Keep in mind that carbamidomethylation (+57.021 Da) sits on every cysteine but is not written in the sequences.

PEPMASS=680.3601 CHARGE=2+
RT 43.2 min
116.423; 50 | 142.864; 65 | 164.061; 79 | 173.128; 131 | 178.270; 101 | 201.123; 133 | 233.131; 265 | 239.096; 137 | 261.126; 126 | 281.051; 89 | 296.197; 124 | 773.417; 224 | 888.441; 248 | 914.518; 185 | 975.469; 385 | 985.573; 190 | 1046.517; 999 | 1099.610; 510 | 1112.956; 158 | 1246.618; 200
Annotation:
773.417,y7
888.441,y8 +D
975.469,y9 +S
1046.517,y10 +A
1246.618,y12 +SI
201.123,b2 +IS
296.197,b3-H2O
173.128,a2
Peptide call: ISIASDEVVEAAR, probability 99%
Molecular formula: C57H98N16O22
Calculated monoisotopic mass: 1358.7042 Da
Mass error: +1.1 ppm
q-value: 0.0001
Observed mass: 1358.706 Da

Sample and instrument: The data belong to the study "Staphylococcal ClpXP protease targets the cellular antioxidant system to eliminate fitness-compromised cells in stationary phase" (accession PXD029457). Organism of origin: Staphylococcus aureus. The proteins were cleaved with trypsin. Measured on Orbitrap Fusion Lumos.